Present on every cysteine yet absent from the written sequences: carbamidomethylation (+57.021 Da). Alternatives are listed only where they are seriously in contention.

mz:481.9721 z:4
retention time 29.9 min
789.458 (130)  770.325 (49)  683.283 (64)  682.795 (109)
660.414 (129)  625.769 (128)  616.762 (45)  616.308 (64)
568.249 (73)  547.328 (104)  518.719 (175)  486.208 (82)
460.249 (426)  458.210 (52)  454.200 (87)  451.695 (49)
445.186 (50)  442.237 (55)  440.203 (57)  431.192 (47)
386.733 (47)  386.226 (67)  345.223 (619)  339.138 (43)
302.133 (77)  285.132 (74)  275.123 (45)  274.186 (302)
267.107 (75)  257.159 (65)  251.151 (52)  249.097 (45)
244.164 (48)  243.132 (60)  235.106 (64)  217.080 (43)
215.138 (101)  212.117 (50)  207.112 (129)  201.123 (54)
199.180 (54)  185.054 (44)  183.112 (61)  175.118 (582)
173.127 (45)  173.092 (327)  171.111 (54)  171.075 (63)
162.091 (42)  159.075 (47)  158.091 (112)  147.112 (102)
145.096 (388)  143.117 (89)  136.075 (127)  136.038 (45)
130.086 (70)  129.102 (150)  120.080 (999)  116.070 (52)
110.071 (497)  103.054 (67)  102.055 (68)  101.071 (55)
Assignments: y1 (175.118); y2 (274.186); y3 (345.223); y4 (460.249); b2 (235.106); b4 (486.208); b6 (770.325); b7^2 (454.200); b8^2 (518.719); b9^2 (568.249); b10^2 (625.769); b11^2 (682.795); y1-NH3 (158.091); y2-NH3 (257.159); y4-H2O (442.237); b10-H2O^2 (616.762); a2 (207.112); a4 (458.210); int(AV-CO) (143.117); int(AV) (171.111); int(TD) (217.080); int(HE-H2O) (249.097); int(HE) (267.107); int(HH) (275.123); int(HF) (285.132); int(SNH) (339.138); Imm-E (102.055); Imm-H (110.071); Imm-F (120.080)
Putative peptide: FSNHFHHEVDNTDAVR (0.99)
Modified residues: none
Molecular formula: C83H117N27O27
Precursor mass error: -1.0 ppm
Bonds covered: 12 of 15
Order not shown by the fragments: F1-S2, N3-H4, F5-H6

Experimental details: The protease here was trypsin. Acquired on Q Exactive with HCD.